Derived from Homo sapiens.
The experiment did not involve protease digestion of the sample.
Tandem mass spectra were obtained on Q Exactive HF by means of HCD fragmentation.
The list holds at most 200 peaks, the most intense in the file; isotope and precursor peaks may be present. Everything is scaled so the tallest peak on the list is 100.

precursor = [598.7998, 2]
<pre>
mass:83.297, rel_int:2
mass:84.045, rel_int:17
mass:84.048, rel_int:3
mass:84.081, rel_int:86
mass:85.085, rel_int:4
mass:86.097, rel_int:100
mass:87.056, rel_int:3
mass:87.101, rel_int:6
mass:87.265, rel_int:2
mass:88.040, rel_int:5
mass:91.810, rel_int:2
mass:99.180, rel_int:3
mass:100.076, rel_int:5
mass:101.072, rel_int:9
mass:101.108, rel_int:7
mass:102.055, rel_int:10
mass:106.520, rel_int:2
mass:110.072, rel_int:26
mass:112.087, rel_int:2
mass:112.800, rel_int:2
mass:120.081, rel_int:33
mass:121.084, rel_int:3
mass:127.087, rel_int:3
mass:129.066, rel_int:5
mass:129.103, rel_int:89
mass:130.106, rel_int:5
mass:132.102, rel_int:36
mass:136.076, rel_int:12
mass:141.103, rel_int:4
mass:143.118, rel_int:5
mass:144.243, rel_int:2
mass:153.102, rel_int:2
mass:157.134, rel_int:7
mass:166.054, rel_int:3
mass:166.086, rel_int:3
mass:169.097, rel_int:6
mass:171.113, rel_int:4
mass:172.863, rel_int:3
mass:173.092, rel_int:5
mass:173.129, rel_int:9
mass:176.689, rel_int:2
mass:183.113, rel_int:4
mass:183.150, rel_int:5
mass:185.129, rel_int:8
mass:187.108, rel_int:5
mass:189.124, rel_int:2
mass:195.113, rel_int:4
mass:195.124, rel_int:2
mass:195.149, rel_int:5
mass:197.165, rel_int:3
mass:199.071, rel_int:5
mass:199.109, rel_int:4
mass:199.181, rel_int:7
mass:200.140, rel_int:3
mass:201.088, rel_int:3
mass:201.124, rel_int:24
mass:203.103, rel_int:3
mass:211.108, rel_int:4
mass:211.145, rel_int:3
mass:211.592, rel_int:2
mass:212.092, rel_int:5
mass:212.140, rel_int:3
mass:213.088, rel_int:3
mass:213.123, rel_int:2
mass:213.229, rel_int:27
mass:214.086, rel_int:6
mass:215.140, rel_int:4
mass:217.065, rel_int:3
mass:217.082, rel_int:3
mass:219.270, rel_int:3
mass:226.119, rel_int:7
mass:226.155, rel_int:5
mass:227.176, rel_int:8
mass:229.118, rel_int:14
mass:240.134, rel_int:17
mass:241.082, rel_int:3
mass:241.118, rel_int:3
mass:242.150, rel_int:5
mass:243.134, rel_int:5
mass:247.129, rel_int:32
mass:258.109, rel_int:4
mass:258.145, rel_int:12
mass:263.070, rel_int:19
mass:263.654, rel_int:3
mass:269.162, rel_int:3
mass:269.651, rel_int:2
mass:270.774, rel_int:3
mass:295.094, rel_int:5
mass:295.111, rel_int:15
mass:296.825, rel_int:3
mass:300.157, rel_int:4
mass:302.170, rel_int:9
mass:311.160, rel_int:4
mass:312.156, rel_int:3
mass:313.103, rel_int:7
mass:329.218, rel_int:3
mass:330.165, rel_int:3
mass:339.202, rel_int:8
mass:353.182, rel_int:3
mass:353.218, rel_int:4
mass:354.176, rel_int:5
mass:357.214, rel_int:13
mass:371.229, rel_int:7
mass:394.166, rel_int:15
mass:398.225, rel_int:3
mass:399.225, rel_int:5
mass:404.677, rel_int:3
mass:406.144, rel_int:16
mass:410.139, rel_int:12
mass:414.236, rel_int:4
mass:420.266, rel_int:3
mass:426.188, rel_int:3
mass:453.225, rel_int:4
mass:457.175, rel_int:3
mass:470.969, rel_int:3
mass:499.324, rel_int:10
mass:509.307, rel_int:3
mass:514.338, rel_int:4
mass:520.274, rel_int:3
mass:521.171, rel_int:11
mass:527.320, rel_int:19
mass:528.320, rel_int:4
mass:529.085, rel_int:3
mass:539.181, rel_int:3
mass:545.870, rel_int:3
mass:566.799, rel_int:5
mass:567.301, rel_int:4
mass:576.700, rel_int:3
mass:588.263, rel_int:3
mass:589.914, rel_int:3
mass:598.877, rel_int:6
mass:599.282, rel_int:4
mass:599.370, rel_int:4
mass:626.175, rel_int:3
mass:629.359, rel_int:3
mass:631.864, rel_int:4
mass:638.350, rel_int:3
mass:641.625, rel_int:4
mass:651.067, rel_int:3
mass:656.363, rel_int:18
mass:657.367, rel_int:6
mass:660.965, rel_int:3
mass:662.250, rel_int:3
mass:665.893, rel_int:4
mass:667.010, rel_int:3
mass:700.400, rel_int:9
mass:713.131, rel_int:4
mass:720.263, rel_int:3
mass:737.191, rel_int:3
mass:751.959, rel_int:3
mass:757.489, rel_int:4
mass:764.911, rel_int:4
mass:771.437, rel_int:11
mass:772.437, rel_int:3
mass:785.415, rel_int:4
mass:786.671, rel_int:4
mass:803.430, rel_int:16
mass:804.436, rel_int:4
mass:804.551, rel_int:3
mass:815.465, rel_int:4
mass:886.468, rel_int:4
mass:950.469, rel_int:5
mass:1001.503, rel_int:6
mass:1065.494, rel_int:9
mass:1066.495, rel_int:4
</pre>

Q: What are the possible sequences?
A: KEVGIEFM[Oxidation]DL
ID confidence: secure
Not ruled out: none

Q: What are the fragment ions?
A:
132.102 → y1
247.129 → y2
394.166 → y3
258.145 → b2
357.214 → b3
414.236 → b4
527.320 → b5
656.363 → b6
803.430 → b7
950.469 → b8
1065.494 → b9
229.118 → y2-H2O
330.165 → y3-CH4SO
240.134 → b2-H2O
241.118 → b2-NH3
339.202 → b3-H2O
509.307 → b5-H2O
638.350 → b6-H2O
785.415 → b7-H2O
886.468 → b8-CH4SO
1001.503 → b9-CH4SO
101.108 → a1
329.218 → a3
499.324 → a5
566.799 → prec-CH4SO++
300.157 → internal GIE
399.225 → internal EVGI
410.139 → internal FM[Oxidation]D
539.181 → internal EFM[Oxidation]D
84.045 → imm E-H2O
84.081 → imm K-NH3
86.097 → imm L/I
88.040 → imm D
102.055 → imm E
120.081 → imm F
85.085 → imm K-NH3 isotope
87.101 → imm L/I isotope
121.084 → imm F isotope
528.320 → b5 isotope
567.301 → prec-CH4SO++ isotope
657.367 → b6 isotope
804.436 → b7 isotope
1066.495 → b9 isotope

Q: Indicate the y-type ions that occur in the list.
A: y1, y2 and y3.

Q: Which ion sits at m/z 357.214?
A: m/z 357.214 is identified as b3, representing the first 3 residues (KEV), charge 1+.